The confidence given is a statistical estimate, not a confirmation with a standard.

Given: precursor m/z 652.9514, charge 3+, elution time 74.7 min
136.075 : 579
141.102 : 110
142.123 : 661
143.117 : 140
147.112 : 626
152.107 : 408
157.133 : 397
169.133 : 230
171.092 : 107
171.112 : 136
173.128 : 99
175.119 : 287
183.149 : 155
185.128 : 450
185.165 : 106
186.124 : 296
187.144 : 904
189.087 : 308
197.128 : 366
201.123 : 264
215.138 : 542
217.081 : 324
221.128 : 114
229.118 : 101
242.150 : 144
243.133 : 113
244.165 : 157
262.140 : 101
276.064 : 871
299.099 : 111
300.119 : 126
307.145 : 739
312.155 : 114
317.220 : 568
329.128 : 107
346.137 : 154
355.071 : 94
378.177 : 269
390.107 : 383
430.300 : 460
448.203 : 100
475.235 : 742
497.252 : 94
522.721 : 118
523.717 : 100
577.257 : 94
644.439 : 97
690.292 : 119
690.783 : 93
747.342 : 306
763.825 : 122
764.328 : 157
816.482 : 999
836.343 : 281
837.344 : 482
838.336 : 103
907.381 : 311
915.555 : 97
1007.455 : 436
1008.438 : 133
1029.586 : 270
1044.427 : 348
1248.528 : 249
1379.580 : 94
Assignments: {"147.112": "y1 +K", "307.145": "y2 +C[Carbamidomethyl]", "378.177": "y3 +A", "475.235": "y4 +P", "747.342": "y7 +GNT", "907.381": "y8 +C[Carbamidomethyl]", "1044.427": "y9 +H", "522.721": "y9^2", "1248.528": "y11 +GF", "1379.580": "y12 +M", "690.292": "y12^2", "763.825": "y13^2 +F", "215.138": "b2 +LT", "197.128": "b2-H2O", "312.155": "b3-H2O", "187.144": "a2", "329.128": "internal-PAC[Carbamidomethyl]", "690.783": "y12^2 iso1", "764.328": "y13^2 iso1"}
Shortlist:
- LTDTFMGFHC[Carbamidomethyl]GNTPAC[Carbamidomethyl]K 0.99
Error: -0.2 ppm
Cleavages seen: 11 of 16
Residues the ladder does not order: L1-T2, D3-T4, G7-F8, G11-T13

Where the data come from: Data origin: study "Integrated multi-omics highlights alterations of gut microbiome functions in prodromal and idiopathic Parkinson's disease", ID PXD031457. Fecal proteins reduced (DTT), alkylated (iodoacetamide), SP3 bead clean-up, trypsin digestion, two peptide elution fractions; nanoLC on Acclaim PepMap C18 coupled via TriVersa NanoMate to Q Exactive HF, full MS 350-1550 m/z at 120,000 resolution, label-free. Sample details: organism: human gut metagenome; material: feces. Protease used: trypsin. Spectra from Q Exactive HF.